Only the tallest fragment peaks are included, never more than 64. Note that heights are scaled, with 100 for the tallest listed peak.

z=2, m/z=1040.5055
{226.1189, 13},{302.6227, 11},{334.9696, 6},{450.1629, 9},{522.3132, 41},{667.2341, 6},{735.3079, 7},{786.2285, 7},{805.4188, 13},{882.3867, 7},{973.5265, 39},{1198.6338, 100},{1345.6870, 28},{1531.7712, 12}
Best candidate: GYGGDVWFPQPAPADHPLR (probable, 90%)
Mods: none | Precursor error: +0.1 ppm | Explained intensity: 90% | Bonds covered: 7 of 18 | Protein's organism: Aspergillus brasiliensis | Neutral mass: 2078.996 Da
Explained peaks: 226.1189 internal PQ | 450.1629 b5 | 522.3132 y4 | 735.3079 b7 | 805.4188 y7 | 882.3867 b8 | 973.5265 y9 | 1198.6338 y11 | 1345.6870 y12 | 1531.7712 y13

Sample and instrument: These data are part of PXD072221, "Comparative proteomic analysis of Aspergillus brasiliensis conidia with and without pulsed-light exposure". Sample species: Aspergillus brasiliensis CBS 101740. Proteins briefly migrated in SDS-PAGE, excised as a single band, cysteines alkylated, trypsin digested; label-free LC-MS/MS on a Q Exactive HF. Conditions of this sample: strain: CBS 101740; material: conidia; treatment: pulsed light; dose: 1.24 J/cm2. Protease for the digest: trypsin. MS/MS acquired on Q Exactive HF.